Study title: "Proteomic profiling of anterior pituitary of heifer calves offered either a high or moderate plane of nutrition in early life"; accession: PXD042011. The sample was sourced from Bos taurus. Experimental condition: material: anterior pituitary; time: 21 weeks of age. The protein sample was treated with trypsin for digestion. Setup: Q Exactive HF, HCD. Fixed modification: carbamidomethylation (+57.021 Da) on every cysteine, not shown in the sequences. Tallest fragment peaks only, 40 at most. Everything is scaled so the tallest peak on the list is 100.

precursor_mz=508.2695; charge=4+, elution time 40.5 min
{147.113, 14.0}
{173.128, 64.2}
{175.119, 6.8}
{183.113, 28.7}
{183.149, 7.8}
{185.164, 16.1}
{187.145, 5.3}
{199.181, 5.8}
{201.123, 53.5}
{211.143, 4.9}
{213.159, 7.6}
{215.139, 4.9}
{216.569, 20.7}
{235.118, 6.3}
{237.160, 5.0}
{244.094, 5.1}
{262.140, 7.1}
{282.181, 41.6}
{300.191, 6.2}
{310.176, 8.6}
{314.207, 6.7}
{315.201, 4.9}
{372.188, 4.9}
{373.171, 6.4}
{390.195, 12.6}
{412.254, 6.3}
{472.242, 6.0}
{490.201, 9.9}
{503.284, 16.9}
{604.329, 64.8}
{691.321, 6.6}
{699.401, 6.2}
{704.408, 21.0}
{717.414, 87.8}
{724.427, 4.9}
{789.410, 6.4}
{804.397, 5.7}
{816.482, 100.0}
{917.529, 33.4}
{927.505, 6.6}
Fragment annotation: 175.12 y1, 704.41 y6, 472.24 b4, 211.14 b2-NH3
Best match: VKEDPDQGESIKPLTFAR (60%)
Neutral mass: 2029.049 Da
Probable second peptide in the scan: VTVLTLQDK (2+, m/z 508.80): 147.11 y1, 201.12 b2, 262.14 y2, 300.19 b3, 503.28 y4, 604.33 y5, 717.41 y6, 816.48 y7, 917.53 y8